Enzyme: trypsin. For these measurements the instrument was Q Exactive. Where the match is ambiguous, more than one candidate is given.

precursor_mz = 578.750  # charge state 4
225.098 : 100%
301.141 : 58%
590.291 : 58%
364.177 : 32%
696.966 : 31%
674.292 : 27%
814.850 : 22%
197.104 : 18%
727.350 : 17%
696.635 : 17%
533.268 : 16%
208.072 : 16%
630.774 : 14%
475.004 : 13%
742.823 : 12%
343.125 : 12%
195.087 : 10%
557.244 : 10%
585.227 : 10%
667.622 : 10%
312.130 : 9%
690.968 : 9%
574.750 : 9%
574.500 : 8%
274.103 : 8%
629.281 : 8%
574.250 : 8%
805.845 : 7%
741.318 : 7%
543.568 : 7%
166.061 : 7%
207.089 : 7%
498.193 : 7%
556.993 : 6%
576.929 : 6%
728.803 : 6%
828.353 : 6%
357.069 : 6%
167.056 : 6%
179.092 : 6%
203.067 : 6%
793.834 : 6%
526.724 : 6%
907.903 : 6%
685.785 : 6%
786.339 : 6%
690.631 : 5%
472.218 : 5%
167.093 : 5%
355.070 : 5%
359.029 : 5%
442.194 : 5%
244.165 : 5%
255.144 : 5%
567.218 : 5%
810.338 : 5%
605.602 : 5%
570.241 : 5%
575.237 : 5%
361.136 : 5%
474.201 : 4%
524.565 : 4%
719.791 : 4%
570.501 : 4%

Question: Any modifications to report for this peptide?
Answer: No modification to report.

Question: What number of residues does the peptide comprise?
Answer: It has 23 residues.

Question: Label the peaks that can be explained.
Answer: y5 = 533.268, y6 +G = 590.291, y7 +H = 727.350, y7++ = 364.177, y9++ +SE = 472.218, y12++ +STE = 630.774, y13++ +S = 674.292, y14++ +H = 742.823, y15++ +S = 786.339, y15+++ = 524.565, y16++ +G = 814.850, y16+++ = 543.568, y18++ +SV = 907.903, y18+++ = 605.602, y19+++ +A = 629.281, y20+++ +D = 667.622, y21+++ +S = 696.635, y22++++ +H = 556.993, b2 +SH = 225.098, b3 +S = 312.130, b5 +DA = 498.193, b6 +S = 585.227, b8 +VG = 741.318, b9 +S = 828.353, b11++ +HS = 526.724, b12++ +S = 570.241, b15++ +TES = 728.803, y2-NH3 = 255.144, y16-H2O++ = 805.845, b2-H2O = 207.089, b6-H2O = 567.218, b9-H2O = 810.338, b10-H2O++ = 474.201, b15-H2O++ = 719.791, a2 = 197.104, p-H2O++++ = 574.250, p-NH3++++ = 574.500, HG-CO internal = 167.093, HG internal = 195.087, SD internal = 203.067, SDA internal = 274.103, SDAS internal = 361.136, y22++++ isotope = 557.244, p-NH3++++ isotope = 574.750, y21+++ isotope = 696.966

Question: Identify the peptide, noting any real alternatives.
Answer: {"SHSDASVGSHSSTESEHGSSSPR": "confident, 99%"}